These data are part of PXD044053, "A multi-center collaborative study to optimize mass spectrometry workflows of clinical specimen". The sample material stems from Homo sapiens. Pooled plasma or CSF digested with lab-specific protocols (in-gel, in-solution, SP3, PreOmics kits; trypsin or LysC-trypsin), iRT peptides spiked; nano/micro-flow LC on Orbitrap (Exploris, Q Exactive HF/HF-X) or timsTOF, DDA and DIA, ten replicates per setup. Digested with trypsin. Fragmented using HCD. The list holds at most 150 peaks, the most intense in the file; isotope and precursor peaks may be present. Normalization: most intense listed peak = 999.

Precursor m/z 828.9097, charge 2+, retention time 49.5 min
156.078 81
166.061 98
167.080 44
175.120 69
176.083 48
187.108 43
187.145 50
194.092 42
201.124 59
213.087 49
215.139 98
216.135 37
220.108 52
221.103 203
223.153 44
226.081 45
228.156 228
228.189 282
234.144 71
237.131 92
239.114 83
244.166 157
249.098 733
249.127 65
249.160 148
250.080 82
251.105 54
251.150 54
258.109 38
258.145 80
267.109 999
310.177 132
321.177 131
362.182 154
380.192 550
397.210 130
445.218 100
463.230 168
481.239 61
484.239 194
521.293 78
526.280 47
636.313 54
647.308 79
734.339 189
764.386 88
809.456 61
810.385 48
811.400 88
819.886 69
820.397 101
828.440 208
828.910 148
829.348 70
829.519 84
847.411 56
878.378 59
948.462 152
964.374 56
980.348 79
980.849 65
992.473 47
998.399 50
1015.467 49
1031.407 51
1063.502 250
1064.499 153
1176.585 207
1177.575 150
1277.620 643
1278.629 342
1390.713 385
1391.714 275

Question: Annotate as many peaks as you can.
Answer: 310.177: y2 +YK, 397.210: y3 +S, 484.239: y4 +S, 647.308: y5 +Y, 734.339: y6 +S, 847.411: y7 +L, 948.462: y8 +T, 1063.502: y9 +D, 1176.585: y10 +L, 1277.620: y11 +T, 1390.713: y12 +I, 764.386: y13++ +H, 267.109: b2 +EH, 380.192: b3 +I, 481.239: b4 +T, 810.385: b7 +LDT, 249.098: b2-H2O, 362.182: b3-H2O, 463.230: b4-H2O, 239.114: a2, 820.397: prec-NH3++, 828.910: prec++, 187.145: IT-CO internal, 201.124: LS internal, 215.139: IT internal, 251.150: HI internal, 1064.499: y9 isotope, 1278.629: y11 isotope, 1391.714: y12 isotope

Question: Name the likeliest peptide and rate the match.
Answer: EHITLDTLSYSSYK, near certain

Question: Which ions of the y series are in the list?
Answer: y2, y3, y4, y5, y6, y7, y8, y9, y10, y11, y12 and y13.

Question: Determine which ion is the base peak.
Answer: The ion b2 gives the peak at m/z 267.109; it corresponds to the first 2 residues (EH), charge 1+.